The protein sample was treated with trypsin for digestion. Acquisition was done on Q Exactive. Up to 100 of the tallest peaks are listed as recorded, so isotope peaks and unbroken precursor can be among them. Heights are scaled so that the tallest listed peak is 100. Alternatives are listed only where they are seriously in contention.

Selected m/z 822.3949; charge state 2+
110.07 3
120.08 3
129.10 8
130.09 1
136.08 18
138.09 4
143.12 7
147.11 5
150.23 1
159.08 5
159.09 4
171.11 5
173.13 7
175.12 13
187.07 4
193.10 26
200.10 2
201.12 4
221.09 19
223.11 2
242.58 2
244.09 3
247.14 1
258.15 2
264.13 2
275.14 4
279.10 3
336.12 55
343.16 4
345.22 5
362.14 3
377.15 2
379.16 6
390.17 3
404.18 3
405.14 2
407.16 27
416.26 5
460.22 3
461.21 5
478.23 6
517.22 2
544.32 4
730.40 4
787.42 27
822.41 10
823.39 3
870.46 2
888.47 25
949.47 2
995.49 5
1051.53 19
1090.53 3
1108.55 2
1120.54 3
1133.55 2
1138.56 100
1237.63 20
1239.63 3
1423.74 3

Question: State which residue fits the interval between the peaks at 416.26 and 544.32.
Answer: Spacing 128.06 -> glutamine (Q), residue mass 128.06.

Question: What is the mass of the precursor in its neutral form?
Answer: (m/z − 1.00728) × 2 = 1642.775 Da.

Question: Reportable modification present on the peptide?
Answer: No modification to report.

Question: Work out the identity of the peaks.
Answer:
imm. Y 136.08
internal AV-28 143.12
internal TG 159.08
imm. W 159.09
internal AV 171.11
y1 175.12
internal DA 187.07
a2 193.10
internal QA 200.10
b2 221.09
internal AVS 258.15
internal YD 279.10
b3 336.12
y3 345.22
a4 379.16
b4 407.16
y4 416.26
y5 544.32
y6 730.40
y7 787.42
y8-18 870.46
y8 888.47
y9 1051.53
y10 1138.56
y11 1237.63

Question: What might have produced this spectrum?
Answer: GYDAVSYTGWQAGIR (prob. 99%)

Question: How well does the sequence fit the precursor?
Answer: The mass error is +0.8 ppm, as the calculated m/z is 822.3943.